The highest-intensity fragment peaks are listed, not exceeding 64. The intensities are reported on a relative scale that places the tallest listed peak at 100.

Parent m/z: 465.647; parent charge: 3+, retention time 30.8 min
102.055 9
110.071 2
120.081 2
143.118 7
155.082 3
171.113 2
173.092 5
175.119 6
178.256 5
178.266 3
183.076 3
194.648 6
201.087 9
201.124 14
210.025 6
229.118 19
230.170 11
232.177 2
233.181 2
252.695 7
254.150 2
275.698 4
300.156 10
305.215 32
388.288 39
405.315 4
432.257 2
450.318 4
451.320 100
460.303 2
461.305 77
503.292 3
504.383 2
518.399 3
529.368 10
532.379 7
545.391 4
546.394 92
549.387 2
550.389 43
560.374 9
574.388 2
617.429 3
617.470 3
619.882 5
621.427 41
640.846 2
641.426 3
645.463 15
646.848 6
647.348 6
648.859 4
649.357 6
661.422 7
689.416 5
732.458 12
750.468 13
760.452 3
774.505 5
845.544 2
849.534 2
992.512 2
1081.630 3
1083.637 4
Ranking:
1) LK[TMTpro]VEAVK[TMTpro] (99%)
PTMs: a TMTpro tag on K2 and a TMTpro tag on K7
Bonds covered: 6 of 6
Neutral mass: 1393.919 Da
Marked peaks: imm(E) 102.055, internal-AV-CO 143.118, internal-AV 171.113, internal-EA-CO 173.092, internal-EA-H2O 183.076, internal-EA 201.087, internal-VE-CO 201.124, internal-VE 229.118, y2(2+) 275.698, internal-VEA 300.156, whole tag 305.215, y1 451.320, a2 518.399, b2-NH3 529.368, y2-H2O 532.379, b2 546.394, y2 550.389, a3 617.470, y3 621.427, y6(2+) 641.426, b3 645.463, internal-K[TMTpro]VE 661.422, y4-H2O 732.458, y4 750.468, b4 774.505, b5 845.544, y5 849.534

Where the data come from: Source organism: Mus musculus. Conditions of this sample: material: heart. The protease here was trypsin. Acquired on Orbitrap Fusion Lumos with HCD.